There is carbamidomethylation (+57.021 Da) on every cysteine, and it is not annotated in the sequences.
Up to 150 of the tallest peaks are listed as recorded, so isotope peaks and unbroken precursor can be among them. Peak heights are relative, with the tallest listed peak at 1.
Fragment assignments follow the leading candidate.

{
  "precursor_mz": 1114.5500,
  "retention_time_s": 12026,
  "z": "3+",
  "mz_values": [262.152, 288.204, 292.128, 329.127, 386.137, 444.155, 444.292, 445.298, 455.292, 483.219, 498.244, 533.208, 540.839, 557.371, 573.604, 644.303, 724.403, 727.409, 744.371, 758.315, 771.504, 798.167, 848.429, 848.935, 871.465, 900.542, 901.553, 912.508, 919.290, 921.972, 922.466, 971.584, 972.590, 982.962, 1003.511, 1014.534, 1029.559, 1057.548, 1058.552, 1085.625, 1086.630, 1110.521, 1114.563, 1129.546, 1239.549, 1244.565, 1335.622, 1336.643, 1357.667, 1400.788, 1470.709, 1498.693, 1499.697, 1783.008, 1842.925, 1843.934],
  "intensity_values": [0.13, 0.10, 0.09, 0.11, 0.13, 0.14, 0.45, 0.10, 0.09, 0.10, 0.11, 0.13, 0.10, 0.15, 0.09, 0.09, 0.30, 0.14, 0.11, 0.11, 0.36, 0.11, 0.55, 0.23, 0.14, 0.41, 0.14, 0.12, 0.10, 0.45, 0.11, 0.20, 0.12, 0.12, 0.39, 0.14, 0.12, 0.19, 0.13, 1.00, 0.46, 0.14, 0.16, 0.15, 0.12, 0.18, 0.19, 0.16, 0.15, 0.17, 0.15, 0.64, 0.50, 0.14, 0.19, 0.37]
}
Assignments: y10 at 1085.625, b12 at 1498.693, b12 isotope at 1499.697, y10 isotope at 1086.630, y17^2+ at 921.972, y4 at 444.292, y8 at 900.542, y18^2+ at 1003.511, y17 isotope at 1843.934, y7 at 771.504, b7 at 724.403, y9 at 971.584, b11 at 1335.622, b9 at 1057.548, y17 at 1842.925, y5 at 557.371, y8 isotope at 901.553, b8 at 871.465, internal-PACD at 444.155, b9 isotope at 1058.552, y9 isotope at 972.590, y17^2+ isotope at 922.466, internal-PAC at 329.127, internal-PGAQE at 483.219, y4 isotope at 445.298
Rank 1: KPGAQEIFWYDYPACDSNINAETIIGLVR via the M+1 peak - 0.90
Mods: only the fixed ones
Chemical formula: C151H226N38O46S
Theoretical neutral mass: 3339.6234 Da
Cleavages seen: 11 of 28
Species: Homo sapiens
Stretches of unproven order: K1-I7, Y10-D11, P13-I19, T23-I24, G26-R29

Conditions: Material from Homo sapiens was analysed. The study asks which proteins and pathways depend on ARID1A status in ovarian clear cell carcinoma cell lines. ARID1A wild-type OVCA429 cells with or without CRISPR knockout of ARID1A, and ARID1A-mutant OVISE cells with or without doxycycline-induced wild-type ARID1A expression, were compared by label-free proteomics in biological triplicates. enzyme=trypsin. The technique used to fragment the peptides was HCD.